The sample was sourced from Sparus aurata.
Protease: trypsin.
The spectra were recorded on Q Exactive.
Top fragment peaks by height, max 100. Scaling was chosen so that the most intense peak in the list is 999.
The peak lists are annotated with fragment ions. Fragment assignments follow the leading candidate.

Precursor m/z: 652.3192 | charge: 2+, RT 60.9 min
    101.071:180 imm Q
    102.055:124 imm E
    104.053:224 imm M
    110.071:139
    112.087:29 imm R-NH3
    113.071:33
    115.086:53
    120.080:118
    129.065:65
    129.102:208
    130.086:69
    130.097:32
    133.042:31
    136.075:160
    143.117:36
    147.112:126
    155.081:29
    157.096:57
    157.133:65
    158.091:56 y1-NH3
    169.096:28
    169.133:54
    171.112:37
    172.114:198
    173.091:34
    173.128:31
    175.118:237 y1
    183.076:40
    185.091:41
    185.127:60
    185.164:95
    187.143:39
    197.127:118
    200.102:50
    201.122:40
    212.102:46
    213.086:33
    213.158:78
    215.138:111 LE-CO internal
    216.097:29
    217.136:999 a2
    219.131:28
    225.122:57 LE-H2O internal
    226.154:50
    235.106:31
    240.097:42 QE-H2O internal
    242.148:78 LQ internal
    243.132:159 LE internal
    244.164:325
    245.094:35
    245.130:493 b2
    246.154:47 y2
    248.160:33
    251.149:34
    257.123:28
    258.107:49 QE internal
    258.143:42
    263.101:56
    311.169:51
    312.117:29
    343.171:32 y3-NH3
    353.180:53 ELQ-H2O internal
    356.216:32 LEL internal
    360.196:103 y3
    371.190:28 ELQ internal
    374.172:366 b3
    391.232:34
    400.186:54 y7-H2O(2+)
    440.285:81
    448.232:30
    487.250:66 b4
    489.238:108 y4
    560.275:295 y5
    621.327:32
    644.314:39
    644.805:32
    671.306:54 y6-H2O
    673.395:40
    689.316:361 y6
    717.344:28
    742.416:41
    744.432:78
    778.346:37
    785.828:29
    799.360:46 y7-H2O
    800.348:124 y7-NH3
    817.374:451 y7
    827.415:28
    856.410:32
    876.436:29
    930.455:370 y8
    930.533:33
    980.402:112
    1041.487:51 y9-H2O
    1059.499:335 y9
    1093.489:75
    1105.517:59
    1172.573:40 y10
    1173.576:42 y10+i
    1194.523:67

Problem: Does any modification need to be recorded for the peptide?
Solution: No, there is none to report.

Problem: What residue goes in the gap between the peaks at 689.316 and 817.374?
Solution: Gap 128.058: glutamine (Q), residue mass 128.059.

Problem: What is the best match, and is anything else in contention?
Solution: MLELQEAENAR
Assignment confidence: 99%

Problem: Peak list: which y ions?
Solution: y1, y2, y3, y4, y5, y6, y7, y8, y9 and y10.